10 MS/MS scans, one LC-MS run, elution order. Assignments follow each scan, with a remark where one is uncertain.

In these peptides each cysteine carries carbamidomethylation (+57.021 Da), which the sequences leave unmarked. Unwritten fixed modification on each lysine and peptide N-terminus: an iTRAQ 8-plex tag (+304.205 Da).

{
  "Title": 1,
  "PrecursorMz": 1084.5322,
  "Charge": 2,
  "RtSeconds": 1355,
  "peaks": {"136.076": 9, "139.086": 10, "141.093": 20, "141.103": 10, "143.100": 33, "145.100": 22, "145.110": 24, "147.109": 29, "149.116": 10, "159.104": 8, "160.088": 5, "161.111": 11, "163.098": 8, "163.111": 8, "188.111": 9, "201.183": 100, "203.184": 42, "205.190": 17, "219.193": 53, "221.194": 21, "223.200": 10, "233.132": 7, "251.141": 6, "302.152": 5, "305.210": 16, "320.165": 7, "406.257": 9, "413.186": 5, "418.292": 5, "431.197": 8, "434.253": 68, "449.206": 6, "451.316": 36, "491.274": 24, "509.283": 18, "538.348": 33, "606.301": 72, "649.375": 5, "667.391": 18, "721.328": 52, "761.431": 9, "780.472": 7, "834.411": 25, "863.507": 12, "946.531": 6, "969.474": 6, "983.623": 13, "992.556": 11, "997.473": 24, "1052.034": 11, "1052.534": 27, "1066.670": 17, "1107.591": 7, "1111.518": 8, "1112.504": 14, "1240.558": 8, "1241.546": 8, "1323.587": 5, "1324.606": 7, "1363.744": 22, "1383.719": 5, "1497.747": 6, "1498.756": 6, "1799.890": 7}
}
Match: EGN(+0.98)DLYNEM(+15.99)IESK at M+1, probability 0.80 or EGN(+0.98)DLYN(+0.98)EM(+15.99)IESK, probability 0.10
The 1 Da shift has two readings: isotope or deamidation.
Peak annotations (first sequence): 136.076 -> Y immonium | 305.210 -> cleaved tag | 406.257 -> a1 | 434.253 -> b1 | 451.316 -> y1 | 491.274 -> b2 | 538.348 -> y2 | 606.301 -> b3 | 649.375 -> y3-H2O | 667.391 -> y3 | 721.328 -> b4 | 780.472 -> y4 | 834.411 -> b5 | 863.507 -> y5-CH4SO | 969.474 -> a6 | 992.556 -> y6-CH4SO | 997.473 -> b6 | 1052.034 -> parent-CH4SO++ | 1052.534 -> parent-CH4SO++ isotope | 1111.518 -> b7 | 1240.558 -> b8 | 1323.587 -> b9-CH4SO

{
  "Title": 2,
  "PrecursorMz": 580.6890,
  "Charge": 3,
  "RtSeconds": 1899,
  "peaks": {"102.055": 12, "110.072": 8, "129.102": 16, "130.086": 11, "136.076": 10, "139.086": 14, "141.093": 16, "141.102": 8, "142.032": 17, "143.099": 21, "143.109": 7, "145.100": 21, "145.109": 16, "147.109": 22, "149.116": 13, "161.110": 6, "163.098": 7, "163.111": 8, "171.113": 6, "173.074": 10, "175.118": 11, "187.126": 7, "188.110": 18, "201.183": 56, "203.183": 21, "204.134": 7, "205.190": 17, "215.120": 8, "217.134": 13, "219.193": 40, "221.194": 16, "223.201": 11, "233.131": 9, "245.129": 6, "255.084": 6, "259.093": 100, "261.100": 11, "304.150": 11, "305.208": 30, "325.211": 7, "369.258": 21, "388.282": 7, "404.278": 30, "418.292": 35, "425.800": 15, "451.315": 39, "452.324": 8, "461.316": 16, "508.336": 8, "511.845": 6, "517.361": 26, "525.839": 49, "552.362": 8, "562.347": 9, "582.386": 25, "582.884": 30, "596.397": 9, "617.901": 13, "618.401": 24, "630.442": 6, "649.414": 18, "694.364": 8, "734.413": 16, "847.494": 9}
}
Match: VICGILEPTK at M+2, probability 0.85
Peak annotations: 102.055 -> E immonium | 305.208 -> cleaved tag | 325.211 -> y3++ | 404.278 -> b1 | 451.315 -> y1 | 517.361 -> b2 | 552.362 -> y2 | 649.414 -> y3 | 734.413 -> b4 | 847.494 -> b5

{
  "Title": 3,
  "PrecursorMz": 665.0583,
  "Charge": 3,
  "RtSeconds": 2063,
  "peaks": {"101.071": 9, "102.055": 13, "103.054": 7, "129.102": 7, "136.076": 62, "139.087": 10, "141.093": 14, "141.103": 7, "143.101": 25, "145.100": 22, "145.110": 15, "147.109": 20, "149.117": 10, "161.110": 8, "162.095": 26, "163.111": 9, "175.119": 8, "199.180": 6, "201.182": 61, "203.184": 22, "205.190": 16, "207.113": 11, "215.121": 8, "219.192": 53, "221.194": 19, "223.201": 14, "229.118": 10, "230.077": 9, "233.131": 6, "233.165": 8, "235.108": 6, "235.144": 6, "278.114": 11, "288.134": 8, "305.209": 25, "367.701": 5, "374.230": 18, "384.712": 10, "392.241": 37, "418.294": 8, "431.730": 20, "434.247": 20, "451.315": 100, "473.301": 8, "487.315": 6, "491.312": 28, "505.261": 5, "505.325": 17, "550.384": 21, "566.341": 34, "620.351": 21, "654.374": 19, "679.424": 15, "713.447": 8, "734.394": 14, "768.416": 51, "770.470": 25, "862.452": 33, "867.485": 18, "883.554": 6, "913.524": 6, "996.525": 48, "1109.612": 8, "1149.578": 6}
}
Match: SVYNVEIIGYVK at M+1, probability 0.99
Peak annotations: 102.055 -> E immonium | 136.076 -> Y immonium | 305.209 -> cleaved tag | 392.241 -> b1 | 451.315 -> y1 | 473.301 -> b2-H2O | 491.312 -> b2 | 550.384 -> y2 | 654.374 -> b3 | 713.447 -> y3 | 768.416 -> b4 | 770.470 -> y4 | 867.485 -> b5 | 883.554 -> y5 | 996.525 -> b6 | 1109.612 -> b7

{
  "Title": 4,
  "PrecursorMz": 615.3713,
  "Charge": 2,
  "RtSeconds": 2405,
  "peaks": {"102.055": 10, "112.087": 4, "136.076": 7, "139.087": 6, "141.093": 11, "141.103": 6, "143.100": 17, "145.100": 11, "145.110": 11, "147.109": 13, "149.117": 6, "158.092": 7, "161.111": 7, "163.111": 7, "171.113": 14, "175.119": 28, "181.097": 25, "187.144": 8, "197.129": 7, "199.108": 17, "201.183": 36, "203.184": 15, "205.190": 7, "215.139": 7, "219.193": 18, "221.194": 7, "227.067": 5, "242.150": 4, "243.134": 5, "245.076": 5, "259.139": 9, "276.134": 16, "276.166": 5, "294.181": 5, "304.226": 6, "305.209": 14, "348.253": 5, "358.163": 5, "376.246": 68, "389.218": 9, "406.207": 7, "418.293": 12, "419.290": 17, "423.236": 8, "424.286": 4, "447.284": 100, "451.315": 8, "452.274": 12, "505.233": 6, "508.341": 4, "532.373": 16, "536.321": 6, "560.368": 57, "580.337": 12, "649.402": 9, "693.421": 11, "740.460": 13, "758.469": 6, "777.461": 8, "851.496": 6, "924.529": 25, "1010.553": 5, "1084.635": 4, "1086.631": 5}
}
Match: FQLIFTR at M+1, probability 0.99
Peak annotations: 112.087 -> R-NH3 immonium | 158.092 -> y1-NH3 | 175.119 -> y1 | 259.139 -> y2-NH3 | 276.166 -> y2 | 406.207 -> y3-NH3 | 423.236 -> y3 | 424.286 -> a1 | 536.321 -> y4 | 580.337 -> b2 | 649.402 -> y5 | 693.421 -> b3 | 777.461 -> y6

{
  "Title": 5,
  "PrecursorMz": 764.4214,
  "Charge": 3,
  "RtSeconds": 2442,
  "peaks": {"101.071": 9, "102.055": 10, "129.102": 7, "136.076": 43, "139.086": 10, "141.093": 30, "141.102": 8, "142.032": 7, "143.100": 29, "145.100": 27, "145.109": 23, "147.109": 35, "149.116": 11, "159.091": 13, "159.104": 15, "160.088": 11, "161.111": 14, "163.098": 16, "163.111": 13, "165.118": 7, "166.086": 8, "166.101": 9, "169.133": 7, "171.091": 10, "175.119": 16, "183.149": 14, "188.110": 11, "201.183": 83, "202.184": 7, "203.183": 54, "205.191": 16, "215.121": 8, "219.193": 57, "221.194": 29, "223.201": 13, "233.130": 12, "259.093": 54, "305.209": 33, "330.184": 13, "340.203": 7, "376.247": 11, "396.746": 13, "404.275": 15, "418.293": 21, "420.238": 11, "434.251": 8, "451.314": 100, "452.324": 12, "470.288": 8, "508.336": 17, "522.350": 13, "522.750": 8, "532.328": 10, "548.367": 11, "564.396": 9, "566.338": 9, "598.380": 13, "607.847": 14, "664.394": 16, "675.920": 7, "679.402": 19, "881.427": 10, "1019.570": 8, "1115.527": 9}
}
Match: SCQ(+0.98)TVYAIALENLAK at M+1, probability 0.25
Peak annotations: 102.055 -> E immonium | 136.076 -> Y immonium | 451.314 -> y1 | 522.350 -> y2 | 881.427 -> b5 | 1115.527 -> b7

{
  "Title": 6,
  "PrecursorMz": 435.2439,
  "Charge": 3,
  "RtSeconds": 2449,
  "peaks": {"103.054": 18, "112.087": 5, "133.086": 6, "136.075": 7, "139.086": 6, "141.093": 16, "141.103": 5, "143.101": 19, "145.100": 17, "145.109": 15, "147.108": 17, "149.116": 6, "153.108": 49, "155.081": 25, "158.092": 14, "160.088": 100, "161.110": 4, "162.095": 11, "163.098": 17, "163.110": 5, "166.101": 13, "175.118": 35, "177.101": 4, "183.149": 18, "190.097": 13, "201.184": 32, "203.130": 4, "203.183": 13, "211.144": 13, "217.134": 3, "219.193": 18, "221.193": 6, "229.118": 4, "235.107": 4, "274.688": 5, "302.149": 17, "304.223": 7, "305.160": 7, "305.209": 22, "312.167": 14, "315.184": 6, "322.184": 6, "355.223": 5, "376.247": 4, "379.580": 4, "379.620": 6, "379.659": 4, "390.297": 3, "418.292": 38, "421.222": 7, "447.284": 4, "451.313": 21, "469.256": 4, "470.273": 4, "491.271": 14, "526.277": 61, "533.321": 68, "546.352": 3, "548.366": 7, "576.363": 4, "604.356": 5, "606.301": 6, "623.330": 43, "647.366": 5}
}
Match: IDFPGFFR at M+1, probability 0.99
Peak annotations: 112.087 -> R-NH3 immonium | 158.092 -> y1-NH3 | 175.118 -> y1 | 302.149 -> int(FPG) | 305.160 -> y2-NH3 | 305.209 -> cleaved tag | 312.167 -> y5++ | 322.184 -> y2 | 390.297 -> a1 | 418.292 -> b1 | 469.256 -> y3 | 526.277 -> y4 | 533.321 -> b2 | 606.301 -> y5-NH3 | 623.330 -> y5

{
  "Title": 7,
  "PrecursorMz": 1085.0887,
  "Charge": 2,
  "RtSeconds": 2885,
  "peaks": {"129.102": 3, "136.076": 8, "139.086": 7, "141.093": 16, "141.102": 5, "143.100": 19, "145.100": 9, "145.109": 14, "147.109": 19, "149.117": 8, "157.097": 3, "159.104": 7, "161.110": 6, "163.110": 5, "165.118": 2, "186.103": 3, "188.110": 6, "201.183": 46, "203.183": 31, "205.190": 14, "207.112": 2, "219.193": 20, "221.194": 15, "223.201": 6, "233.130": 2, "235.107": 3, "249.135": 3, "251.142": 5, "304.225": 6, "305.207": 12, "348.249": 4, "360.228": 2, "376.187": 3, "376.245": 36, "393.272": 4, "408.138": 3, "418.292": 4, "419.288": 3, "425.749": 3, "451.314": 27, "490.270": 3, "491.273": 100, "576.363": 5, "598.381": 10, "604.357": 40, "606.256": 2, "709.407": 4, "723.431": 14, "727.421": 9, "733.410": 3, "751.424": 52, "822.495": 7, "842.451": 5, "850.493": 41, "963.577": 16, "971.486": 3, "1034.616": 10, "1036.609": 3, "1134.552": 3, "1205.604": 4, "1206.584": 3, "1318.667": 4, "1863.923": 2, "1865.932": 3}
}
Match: ADLFVIAYEDEFK at M+1, probability 0.99
Peak annotations: 136.076 -> Y immonium | 207.112 -> int(AY-CO) | 235.107 -> int(AY) | 348.249 -> a1 | 360.228 -> int(LFV) | 376.245 -> b1 | 408.138 -> int(YED) | 451.314 -> y1 | 491.273 -> b2 | 576.363 -> a3 | 598.381 -> y2 | 604.357 -> b3 | 709.407 -> y3-H2O | 723.431 -> a4 | 727.421 -> y3 | 733.410 -> b4-H2O | 751.424 -> b4 | 822.495 -> a5 | 842.451 -> y4 | 850.493 -> b5 | 963.577 -> b6 | 971.486 -> y5 | 1034.616 -> b7 | 1134.552 -> y6 | 1205.604 -> y7 | 1318.667 -> y8

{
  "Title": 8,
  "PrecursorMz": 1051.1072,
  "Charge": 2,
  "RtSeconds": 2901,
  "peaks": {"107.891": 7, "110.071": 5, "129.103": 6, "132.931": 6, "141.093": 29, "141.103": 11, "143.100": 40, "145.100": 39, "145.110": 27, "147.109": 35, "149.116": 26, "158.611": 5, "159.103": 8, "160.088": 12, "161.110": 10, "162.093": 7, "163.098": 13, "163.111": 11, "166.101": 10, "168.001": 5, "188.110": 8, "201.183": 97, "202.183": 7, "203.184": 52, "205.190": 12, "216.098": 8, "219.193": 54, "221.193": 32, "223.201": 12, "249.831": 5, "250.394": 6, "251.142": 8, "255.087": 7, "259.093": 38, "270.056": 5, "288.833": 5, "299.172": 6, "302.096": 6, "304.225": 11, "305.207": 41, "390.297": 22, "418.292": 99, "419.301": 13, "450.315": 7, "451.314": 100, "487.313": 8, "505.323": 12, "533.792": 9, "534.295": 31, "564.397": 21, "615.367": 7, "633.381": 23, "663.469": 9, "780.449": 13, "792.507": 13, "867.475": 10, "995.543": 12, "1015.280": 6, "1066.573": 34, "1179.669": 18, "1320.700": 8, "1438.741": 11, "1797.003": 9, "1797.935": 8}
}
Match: LSQFSQALEEVIK at M+1, probability 0.99
Peak annotations: 390.297 -> a1 | 418.292 -> b1 | 451.314 -> y1 | 487.313 -> b2-H2O | 505.323 -> b2 | 564.397 -> y2 | 615.367 -> b3-H2O | 633.381 -> b3 | 663.469 -> y3 | 780.449 -> b4 | 792.507 -> y4 | 867.475 -> b5 | 995.543 -> b6 | 1066.573 -> b7

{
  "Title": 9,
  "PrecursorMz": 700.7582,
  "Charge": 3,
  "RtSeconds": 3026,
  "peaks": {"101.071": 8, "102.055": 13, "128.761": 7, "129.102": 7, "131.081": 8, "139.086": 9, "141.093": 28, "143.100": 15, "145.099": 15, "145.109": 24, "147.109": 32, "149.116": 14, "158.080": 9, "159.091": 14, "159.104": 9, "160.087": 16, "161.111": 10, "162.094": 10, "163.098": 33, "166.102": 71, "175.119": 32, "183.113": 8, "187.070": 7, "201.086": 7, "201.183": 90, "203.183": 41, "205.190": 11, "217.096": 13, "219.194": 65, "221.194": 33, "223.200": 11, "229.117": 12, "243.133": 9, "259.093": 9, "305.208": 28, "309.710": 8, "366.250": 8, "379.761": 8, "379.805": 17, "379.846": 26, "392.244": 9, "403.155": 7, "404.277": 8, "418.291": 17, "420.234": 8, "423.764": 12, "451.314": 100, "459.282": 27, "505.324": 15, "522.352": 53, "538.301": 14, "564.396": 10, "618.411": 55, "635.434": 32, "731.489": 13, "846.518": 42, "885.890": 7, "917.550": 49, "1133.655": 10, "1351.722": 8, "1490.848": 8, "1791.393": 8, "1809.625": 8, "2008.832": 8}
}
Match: SLLIDAFSAEILAK at M+1, probability 0.99
Peak annotations: 102.055 -> E immonium | 305.208 -> cleaved tag | 309.710 -> y3-NH3++ | 366.250 -> y4-NH3++ | 392.244 -> b1 | 451.314 -> y1 | 505.324 -> b2 | 522.352 -> y2 | 618.411 -> b3 | 635.434 -> y3 | 731.489 -> b4 | 846.518 -> b5 | 917.550 -> b6 | 1133.655 -> b8-H2O | 1351.722 -> b10

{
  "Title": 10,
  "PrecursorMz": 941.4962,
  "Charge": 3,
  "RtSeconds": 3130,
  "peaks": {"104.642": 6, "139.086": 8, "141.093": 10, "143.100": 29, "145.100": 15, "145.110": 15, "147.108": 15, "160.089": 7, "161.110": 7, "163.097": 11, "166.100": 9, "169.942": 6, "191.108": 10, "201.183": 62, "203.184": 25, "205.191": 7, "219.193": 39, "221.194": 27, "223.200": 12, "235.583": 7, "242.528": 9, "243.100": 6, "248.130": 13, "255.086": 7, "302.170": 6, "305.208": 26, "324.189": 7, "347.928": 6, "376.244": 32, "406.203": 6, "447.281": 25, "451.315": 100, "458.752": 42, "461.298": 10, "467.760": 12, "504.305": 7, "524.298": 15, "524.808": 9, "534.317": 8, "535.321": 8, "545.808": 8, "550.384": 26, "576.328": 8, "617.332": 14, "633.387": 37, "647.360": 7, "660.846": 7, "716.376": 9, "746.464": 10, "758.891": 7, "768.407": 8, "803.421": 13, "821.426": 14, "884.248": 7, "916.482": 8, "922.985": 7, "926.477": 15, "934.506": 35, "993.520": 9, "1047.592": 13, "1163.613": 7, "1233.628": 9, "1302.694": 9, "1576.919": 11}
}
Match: GVDASSIIDASLTMVMGGDM(+15.99)VK at M+1, probability 0.85
Peak annotations: 302.170 -> int(SLT) | 305.208 -> cleaved tag | 451.315 -> y1 | 461.298 -> b2 | 550.384 -> y2 | 576.328 -> b3 | 647.360 -> b4 | 716.376 -> b5-H2O | 803.421 -> b6-H2O | 821.426 -> b6 | 926.477 -> y6 | 934.506 -> b7 | 993.520 -> y7-CH4SO | 1047.592 -> b8

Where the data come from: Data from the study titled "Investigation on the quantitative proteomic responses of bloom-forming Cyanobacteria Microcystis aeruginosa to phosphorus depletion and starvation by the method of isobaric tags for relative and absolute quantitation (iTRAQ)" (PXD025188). Material from Microcystis aeruginosa was analysed. The study asks how phosphorus limitation changes the proteome of the bloom-forming cyanobacterium Microcystis aeruginosa FACHB-905 and its microcystin production. Cultures were grown for 7 days at 5.4, 0.054 or 0 mg/L phosphorus, and biological replicates were combined in one 8-plex iTRAQ experiment. The runs are the 15 SCX fractions of that single labelled mixture. Sample conditions: strain: FACHB-905; material: cells; medium: BG-11 with varied phosphorus; time: 7 days; mixed conditions: phosphorus 5.4 mg/L (2 replicates), 0.054 mg/L (3 replicates), 0 mg/L (3 replicates); fraction: SCX fraction 5. Peptides were produced with trypsin as the protease. The instrument was Q Exactive HF, and the fragmentation method was HCD.